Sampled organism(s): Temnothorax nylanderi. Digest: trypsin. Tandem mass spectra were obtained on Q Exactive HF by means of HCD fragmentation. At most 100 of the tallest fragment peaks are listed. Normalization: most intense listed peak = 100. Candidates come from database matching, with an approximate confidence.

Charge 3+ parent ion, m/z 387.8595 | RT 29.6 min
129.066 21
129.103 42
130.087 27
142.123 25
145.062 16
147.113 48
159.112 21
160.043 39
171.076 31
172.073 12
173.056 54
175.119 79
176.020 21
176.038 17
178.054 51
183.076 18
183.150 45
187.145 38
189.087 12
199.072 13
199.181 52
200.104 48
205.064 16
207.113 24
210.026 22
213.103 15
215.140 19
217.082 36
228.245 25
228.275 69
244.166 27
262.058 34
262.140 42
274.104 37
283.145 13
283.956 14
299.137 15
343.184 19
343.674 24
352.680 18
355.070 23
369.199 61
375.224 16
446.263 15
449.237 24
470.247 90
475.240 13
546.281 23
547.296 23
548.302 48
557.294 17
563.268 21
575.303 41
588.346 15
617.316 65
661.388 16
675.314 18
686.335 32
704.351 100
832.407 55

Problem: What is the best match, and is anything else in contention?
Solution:
1. ITDGASFTGHR - 99%

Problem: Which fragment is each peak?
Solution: 175.119 is y1+ | 369.199 is y3+ | 470.247 is y4+ | 617.316 is y5+ | 704.351 is y6+ | 352.680 is y6++ | 832.407 is y8+ | 215.140 is b2+ | 686.335 is y6-H2O+ | 343.674 is y6-H2O++ | 187.145 is a2+ | 274.104 is int. TDG

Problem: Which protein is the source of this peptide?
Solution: LOW QUALITY PROTEIN: uncharacterized protein LOC112468525 (LOC112468525, A0A6J1RLA5, Temnothorax curvispinosus), residues 2026 to 2036; it is shared, with other genes numbering 1.

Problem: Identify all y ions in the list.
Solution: y1, y3, y4, y5, y6 and y8.

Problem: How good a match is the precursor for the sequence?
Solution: From the calculated m/z, 387.8598, an error of -0.7 ppm follows.